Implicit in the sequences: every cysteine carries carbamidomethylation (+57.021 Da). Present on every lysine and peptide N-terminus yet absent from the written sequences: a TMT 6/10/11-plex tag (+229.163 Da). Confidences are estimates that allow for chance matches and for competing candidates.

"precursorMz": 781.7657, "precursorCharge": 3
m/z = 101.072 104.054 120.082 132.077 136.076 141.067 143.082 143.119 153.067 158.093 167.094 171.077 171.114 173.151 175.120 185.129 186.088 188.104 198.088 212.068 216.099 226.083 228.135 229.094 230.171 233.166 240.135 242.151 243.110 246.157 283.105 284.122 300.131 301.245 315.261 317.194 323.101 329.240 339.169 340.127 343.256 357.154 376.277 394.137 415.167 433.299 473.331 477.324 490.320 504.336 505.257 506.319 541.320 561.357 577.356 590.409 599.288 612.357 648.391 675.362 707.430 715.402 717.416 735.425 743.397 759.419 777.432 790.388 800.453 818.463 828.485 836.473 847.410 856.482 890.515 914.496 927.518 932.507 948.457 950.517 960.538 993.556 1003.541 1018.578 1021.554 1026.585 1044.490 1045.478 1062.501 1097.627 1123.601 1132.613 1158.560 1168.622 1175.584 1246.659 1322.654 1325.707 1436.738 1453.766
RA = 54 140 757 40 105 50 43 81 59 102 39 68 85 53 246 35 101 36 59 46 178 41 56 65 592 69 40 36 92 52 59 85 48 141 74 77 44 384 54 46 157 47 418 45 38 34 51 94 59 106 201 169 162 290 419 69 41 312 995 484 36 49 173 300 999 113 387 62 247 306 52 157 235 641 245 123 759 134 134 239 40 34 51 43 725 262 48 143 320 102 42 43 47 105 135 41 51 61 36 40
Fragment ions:
y1 +K	376.28
y2 +Q	504.34
y3 +G	561.36
y4 +S	648.39
y5 +E	777.43
y6 +L	890.52
y7 +Q	1018.58
y8 +N	1132.61
y9 +N	1246.66
b1 +V	329.24
b3 +PD	541.32
b4 +A	612.36
b5 +M	743.40
b6 +I	856.48
b7 +A	927.52
b8 +V	1026.59
b9 +A	1097.63
b11 +NN	1325.71
b12 +Q	1453.77
y5-H2O	759.42
b12-NH3	1436.74
a1	301.25
a5	715.40
a6	828.49
int(AV-CO)	143.12
int(AN-CO)	158.09
int(AV)	171.11
int(IA)	185.13
int(AN)	186.09
int(NN)	229.09
int(QL)	242.15
int(NQ)	243.11
int(ANN)	300.13
int(NNQ)	357.15
int(PDAM)	415.17
int(PDAMIA)	599.29
immonium Q	101.07
immonium M	104.05
whole tag	230.17
Ranking:
#1 VPDAMIAVANNQLESGQK: almost certain
Modified residues: only the fixed ones; Mass error: +3.5 ppm; Intensity explained: 50%; Observed mass: 2342.275 Da; Order taken from the database: P2-D3

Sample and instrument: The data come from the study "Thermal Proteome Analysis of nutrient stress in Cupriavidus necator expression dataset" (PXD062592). Organism(s): Cupriavidus necator H16. Digestion of the proteins employed trypsin. Acquired on Q Exactive. Fragments with a clear isotope pattern were recalculated as singly charged ions.